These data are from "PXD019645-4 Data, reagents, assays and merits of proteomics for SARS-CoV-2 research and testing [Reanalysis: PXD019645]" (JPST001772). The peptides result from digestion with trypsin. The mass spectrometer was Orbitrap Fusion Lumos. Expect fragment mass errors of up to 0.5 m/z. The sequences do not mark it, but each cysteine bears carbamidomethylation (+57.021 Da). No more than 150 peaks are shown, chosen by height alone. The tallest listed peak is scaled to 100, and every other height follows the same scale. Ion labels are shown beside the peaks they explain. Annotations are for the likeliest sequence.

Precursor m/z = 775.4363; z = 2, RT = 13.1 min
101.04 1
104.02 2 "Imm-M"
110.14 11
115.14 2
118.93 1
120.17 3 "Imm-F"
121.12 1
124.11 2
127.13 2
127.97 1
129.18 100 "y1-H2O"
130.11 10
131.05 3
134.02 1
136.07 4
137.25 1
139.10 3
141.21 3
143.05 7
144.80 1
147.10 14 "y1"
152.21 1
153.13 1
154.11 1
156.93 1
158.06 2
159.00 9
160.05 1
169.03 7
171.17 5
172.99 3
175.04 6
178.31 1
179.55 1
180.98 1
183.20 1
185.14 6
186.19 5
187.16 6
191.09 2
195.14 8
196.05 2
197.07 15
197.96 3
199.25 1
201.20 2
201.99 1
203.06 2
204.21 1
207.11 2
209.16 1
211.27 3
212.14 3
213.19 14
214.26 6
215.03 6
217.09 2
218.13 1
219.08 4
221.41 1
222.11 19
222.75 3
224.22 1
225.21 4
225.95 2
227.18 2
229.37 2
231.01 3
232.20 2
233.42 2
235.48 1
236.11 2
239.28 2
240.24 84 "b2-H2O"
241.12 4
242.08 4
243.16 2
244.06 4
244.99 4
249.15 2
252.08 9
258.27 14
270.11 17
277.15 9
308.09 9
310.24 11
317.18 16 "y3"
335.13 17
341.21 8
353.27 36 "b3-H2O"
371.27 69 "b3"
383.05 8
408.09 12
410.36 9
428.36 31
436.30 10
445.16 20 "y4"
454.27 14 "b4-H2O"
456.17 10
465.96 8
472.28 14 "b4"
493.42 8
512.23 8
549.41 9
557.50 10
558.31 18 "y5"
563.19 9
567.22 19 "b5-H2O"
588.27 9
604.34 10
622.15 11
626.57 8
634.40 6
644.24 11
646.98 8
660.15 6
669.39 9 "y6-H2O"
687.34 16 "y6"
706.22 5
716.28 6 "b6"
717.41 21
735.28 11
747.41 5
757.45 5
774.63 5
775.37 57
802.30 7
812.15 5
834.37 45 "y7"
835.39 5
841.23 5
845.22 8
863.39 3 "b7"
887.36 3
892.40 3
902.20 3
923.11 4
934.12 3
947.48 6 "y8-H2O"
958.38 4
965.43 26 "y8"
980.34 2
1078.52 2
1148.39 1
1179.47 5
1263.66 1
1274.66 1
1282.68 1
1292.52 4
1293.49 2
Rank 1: EKLTLMFEIQGLK (99%)
PTMs: none; Bonds covered: 9 of 12; Measured neutral mass: 1548.858 Da; Residues whose order the peaks leave open: E1-L3, G11-L12